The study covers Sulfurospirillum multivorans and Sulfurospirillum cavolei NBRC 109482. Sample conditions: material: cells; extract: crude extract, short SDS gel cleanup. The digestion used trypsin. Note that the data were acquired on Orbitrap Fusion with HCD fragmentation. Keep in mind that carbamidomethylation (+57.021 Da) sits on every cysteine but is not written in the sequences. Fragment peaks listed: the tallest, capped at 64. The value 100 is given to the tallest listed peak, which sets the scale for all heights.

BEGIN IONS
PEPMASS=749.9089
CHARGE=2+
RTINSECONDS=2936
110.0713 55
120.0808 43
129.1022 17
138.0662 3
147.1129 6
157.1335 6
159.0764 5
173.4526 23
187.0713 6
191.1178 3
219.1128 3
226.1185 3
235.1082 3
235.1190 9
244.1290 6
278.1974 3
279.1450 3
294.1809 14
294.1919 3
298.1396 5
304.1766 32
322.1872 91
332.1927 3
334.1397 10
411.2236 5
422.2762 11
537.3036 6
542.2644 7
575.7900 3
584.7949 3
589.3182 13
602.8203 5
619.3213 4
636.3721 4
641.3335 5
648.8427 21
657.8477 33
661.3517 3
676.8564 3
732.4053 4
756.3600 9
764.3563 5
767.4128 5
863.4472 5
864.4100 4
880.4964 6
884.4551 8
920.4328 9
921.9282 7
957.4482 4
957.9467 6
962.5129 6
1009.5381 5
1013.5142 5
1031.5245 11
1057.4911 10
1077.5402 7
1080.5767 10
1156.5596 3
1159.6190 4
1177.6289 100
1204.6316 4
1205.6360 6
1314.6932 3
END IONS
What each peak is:
ion	m/z
imm H	110.0713
imm F	120.0808
y1-H2O	129.1022
y1	147.1129
a2	157.1335
int HP	235.1190
int DK	244.1290
y2	294.1809
a3	294.1919
int PAE	298.1396
b3-H2O	304.1766
b3	322.1872
int PAEL	411.2236
y3	422.2762
y4	537.3036
int PAELM	542.2644
y10++	589.3182
b6	619.3213
y5	636.3721
int PAELMV	641.3335
y11-H2O++	648.8427
y11++	657.8477
b12++	676.8564
b7	732.4053
y6	767.4128
b8	863.4472
y7	880.4964
b9	962.5129
y8	1009.5381
b10	1077.5402
y9	1080.5767
y10-H2O	1159.6190
y10	1177.6289
b11	1205.6360
y11	1314.6932
Best hit: AIHPAELMVDKFK - 0.99
Theoretical neutral mass: 1497.8014 Da; Precursor error: +1.3 ppm; Cleavages seen: 11 of 12; Protein match: Oxidoreductase, YkgE/YkgF-like (SMUL_1318, A0AA86ALB8); Position in protein: 696-708; Protein's organism: Sulfurospirillum multivorans; Order not shown by the fragments: A1-I2